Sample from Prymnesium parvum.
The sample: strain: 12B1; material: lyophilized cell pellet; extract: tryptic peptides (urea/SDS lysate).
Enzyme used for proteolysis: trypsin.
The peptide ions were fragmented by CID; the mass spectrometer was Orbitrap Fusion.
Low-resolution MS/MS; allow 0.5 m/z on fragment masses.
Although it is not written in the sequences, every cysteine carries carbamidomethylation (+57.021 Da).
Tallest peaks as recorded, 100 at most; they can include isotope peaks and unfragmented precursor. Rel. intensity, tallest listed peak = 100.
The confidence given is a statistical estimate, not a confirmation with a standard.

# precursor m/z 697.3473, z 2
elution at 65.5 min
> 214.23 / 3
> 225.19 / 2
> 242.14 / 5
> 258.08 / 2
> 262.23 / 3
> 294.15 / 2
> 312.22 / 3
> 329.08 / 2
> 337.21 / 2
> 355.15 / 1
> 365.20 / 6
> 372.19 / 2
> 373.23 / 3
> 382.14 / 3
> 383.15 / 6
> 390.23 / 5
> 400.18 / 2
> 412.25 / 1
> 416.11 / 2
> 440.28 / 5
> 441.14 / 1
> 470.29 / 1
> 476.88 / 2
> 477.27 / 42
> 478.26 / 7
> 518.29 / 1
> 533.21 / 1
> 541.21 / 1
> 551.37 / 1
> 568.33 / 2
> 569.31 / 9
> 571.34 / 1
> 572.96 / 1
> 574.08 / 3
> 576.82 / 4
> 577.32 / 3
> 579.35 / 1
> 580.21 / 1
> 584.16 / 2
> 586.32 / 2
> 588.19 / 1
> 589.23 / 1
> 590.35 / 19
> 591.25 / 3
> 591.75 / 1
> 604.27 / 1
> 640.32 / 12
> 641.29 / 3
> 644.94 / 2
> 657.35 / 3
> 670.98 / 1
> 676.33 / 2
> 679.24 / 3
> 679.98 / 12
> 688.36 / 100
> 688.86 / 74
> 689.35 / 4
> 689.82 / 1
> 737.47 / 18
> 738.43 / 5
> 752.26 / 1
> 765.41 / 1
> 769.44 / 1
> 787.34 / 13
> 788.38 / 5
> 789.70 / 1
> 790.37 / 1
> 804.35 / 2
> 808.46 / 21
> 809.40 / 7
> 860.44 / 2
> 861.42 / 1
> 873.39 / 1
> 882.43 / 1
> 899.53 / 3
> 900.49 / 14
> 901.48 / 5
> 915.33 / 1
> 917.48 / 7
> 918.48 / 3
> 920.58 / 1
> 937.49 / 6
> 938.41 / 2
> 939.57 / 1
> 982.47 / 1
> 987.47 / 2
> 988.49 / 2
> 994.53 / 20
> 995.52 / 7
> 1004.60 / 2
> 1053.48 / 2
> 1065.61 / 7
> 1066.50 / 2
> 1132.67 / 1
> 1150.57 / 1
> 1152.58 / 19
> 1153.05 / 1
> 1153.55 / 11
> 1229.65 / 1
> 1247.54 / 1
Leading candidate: QLSAGEAFISQDK, probability 0.99
Formula: C60H96N16O22
Calculated monoisotopic mass: 1392.6885 Da
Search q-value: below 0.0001
Protein: cGMP-dependent protein kinase (AB1Y20_020340, A0AB34JUU7)
Species: Prymnesium parvum
Annotated peaks: [(214.23, "a2"), (225.19, "b2-NH3"), (242.14, "b2"), (262.23, "y2"), (312.22, "b3-NH3"), (329.08, "b3"), (373.23, "y3-NH3"), (383.15, "b4-NH3"), (390.23, "y3"), (440.28, "b5-NH3"), (441.14, "b5-NH3 isotope"), (477.27, "y4"), (478.26, "y4 isotope"), (568.33, "b6-H2O"), (569.31, "b6-NH3"), (576.82, "y11++"), (590.35, "y5"), (591.25, "y5 isotope"), (640.32, "b7-NH3"), (641.29, "b7-NH3 isotope"), (657.35, "b7"), (688.36, "precursor-H2O++"), (737.47, "y6"), (738.43, "y6 isotope"), (787.34, "b8-NH3"), (788.38, "b8-NH3 isotope"), (808.46, "y7"), (809.40, "y7 isotope"), (899.53, "b9-H2O"), (900.49, "b9-NH3"), (901.48, "b9-NH3 isotope"), (917.48, "b9"), (918.48, "b9 isotope"), (937.49, "y8"), (938.41, "y8 isotope"), (994.53, "y9"), (995.52, "y9 isotope"), (1065.61, "y10"), (1066.50, "y10 isotope"), (1152.58, "y11")]